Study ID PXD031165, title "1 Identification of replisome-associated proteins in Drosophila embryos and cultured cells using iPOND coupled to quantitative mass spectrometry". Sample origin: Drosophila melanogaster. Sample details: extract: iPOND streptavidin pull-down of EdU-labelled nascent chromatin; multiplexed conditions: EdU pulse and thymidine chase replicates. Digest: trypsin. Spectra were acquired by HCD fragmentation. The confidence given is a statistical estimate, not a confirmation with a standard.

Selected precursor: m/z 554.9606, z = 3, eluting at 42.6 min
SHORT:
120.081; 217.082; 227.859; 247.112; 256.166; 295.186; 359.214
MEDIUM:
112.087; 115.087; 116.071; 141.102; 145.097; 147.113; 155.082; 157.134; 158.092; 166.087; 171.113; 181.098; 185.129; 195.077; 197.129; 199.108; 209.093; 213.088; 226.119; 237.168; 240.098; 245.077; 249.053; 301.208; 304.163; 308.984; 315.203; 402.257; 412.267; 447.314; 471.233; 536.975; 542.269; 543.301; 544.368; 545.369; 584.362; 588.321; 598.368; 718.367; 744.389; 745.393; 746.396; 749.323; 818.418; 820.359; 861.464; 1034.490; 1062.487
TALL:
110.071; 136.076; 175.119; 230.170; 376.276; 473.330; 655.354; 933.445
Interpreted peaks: y1 +K(tmt) 376.276; y2 +P 473.330; y2²⁺ 237.168; b2 +LA 185.129; b3 +A 256.166; b4 +R 412.267; b6 +QD 655.354; b7 +Y 818.418; b8 +D 933.445; b9 +E 1062.487; y3-NH3 584.362; a2 157.134; a9 1034.490; int DE-CO 217.082; int QP 226.119; int DE 245.077; int ARQD 471.233; immonium R-NH3 112.087; immonium Y 136.076; cleaved tag 230.170
Shortlist:
1) LAARQDYDEQPK(tmt): almost certain, 99%
Elemental formula: C69[13C]4H116N19[15N]O24; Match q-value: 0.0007; Source protein: Large ribosomal subunit protein uL30m (mRpL30, Q8SYI9); Taxon: Drosophila melanogaster; Residues the ladder does not order: L1-A2, Q5-D6